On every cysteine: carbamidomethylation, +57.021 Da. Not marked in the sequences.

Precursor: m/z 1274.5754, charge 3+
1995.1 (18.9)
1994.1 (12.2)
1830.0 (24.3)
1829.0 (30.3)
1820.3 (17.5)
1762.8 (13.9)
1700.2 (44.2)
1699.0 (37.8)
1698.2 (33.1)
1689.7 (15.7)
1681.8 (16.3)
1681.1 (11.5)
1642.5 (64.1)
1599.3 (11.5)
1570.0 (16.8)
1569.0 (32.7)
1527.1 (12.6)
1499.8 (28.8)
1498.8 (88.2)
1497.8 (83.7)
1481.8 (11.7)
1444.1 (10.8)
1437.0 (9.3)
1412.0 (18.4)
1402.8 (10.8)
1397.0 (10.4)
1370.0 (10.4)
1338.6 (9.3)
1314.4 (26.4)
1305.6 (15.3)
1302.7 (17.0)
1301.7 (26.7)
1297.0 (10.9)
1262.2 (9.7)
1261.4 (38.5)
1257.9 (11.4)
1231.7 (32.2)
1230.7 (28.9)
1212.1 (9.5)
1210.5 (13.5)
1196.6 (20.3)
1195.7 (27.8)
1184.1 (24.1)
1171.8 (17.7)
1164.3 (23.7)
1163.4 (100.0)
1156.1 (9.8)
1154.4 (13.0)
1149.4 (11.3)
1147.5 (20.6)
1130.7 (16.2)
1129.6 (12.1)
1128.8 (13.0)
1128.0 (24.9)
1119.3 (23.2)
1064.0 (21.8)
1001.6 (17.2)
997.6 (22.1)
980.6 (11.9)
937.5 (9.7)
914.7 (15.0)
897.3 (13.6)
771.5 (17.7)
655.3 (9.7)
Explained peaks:
| m/z | ion |
|---|---|
| 771.5 | y_6 |
| 1001.6 | y_8 |
| 1129.6 | y_9 |
| 1230.7 | y_10 |
| 1301.7 | y_11 |
| 1497.8 | y_13 |
| 1569.0 | y_14 |
| 1994.1 | y_18 |
| 997.6 | y_18(2+) |
| 1314.4 | y_24(2+) |
| 1171.8 | y_32(3+) |
| 937.5 | b_9 |
| 1195.7 | b_11 |
| 1829.0 | b_17 |
| 1163.4 | b_22(2+) |
| 1261.4 | b_24(2+) |
| 1297.0 | b_25(2+) |
| 1698.2 | b_32(2+) |
| 1481.8 | b_14-H2O |
| 1154.4 | b_22-H2O(2+) |
| 1196.6 | b_11 iso1 |
| 1302.7 | y_11 iso1 |
| 1498.8 | y_13 iso1 |
| 1570.0 | y_14 iso1 |
| 1830.0 | b_17 iso1 |
Peptide: GHDDDSSSK(+8.01)EEPAK(+8.01)EEAPAEQAPVATQTEEVDENR(+10.01)
Certainty: good
Modifications: a heavy SILAC label on K9, a heavy SILAC label on K14 and a heavy SILAC label on R35; Error: +1.3 ppm; Matched intensity: 51%; Cleavages seen: 12 of 34; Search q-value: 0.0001; Protein: Dihydrolipoyllysine-residue acetyltransferase component of pyruvate dehydrogenase complex (pdhC, Q59821); Protein positions: 88-122; Protein's organism: Staphylococcus aureus; Precursor neutral mass: 3820.704 Da

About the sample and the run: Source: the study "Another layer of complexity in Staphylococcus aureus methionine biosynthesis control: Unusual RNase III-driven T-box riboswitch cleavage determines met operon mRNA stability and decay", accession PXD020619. This sample is of Staphylococcus aureus subsp. aureus str. Newman origin. The protein sample was treated with trypsin for digestion. MS2 fragmentation method: CID. Fragment tolerance: 0.5 m/z.